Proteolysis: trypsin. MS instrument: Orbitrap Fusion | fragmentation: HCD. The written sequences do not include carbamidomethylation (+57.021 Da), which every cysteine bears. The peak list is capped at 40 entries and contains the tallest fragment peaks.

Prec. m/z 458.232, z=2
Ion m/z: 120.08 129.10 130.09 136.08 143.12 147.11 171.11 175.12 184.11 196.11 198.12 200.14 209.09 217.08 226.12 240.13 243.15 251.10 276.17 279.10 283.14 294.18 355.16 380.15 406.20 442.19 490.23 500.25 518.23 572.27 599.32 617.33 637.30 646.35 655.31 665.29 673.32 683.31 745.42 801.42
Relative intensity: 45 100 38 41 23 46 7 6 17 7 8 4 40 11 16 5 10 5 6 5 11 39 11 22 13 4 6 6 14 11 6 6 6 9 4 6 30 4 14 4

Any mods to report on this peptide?
No, none to report.

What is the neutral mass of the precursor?
Result 914.449 Da; calc: (m/z − 1.00728) × 2.

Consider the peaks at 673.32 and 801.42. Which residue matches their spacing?
The gap comes to 128.10. The residue that fits is lysine (K), residue mass 128.09.

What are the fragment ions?
* 147.11 = y1
* 294.18 = y2
* 572.27 = y4
* 673.32 = y5
* 801.42 = y6
* 243.15 = b2
* 129.10 = y1-H2O
* 130.09 = y1-NH3
* 276.17 = y2-H2O
* 655.31 = y5-H2O
* 226.12 = b2-NH3
* 442.19 = b4-NH3
* 217.08 = TD internal
* 251.10 = DY-CO internal
* 279.10 = DY internal
* 380.15 = TDY internal
* 120.08 = imm F
* 136.08 = imm Y

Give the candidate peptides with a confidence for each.
NKTDYFK
Match probability: 0.99

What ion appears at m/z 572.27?
You are looking at y4 at m/z 572.27, which corresponds to the last 4 residues (DYFK), charge 1+.

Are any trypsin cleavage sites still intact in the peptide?
Count: 1. Location: after K2.